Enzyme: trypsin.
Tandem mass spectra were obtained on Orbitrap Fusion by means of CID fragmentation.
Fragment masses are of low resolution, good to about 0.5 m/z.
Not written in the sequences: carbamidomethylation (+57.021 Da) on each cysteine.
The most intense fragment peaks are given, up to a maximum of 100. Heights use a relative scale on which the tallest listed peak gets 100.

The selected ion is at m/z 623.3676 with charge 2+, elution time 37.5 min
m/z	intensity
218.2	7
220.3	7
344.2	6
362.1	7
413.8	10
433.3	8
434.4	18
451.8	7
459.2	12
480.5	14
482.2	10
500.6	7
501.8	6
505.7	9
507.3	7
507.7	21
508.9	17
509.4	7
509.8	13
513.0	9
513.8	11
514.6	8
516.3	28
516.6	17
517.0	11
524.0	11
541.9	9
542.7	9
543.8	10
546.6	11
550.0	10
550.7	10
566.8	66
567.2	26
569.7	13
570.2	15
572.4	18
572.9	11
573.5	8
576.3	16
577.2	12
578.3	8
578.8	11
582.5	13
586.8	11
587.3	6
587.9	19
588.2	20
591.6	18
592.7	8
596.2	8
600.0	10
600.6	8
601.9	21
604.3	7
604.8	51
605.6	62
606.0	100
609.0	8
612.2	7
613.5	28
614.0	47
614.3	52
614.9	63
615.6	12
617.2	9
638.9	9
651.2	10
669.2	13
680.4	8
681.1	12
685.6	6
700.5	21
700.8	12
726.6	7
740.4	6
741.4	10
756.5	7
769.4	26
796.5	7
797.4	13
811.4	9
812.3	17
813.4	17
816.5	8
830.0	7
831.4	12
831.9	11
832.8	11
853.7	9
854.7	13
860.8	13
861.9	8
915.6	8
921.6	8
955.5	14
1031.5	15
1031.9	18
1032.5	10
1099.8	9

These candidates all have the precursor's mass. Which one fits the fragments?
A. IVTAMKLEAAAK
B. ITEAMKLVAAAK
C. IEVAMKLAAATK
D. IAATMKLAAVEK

B, i.e. ITEAMKLVAAAK. Matching b and y ions: 9 for A, 14 for B, 5 for C and 4 for D.

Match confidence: almost certain, 99%
Ion assignments: y(2) +AK 218.2, y(5) +VAA 459.2, y(6) +L 572.4, y(7) +K 700.5, y(8) +M 831.4, y(9)^2 +A 451.8, y(10) +E 1031.5, y(11)^2 +T 566.8, b(3) +ITE 344.2, b(11) 1099.8, b(7)-18 769.4, prec-18^2 614.9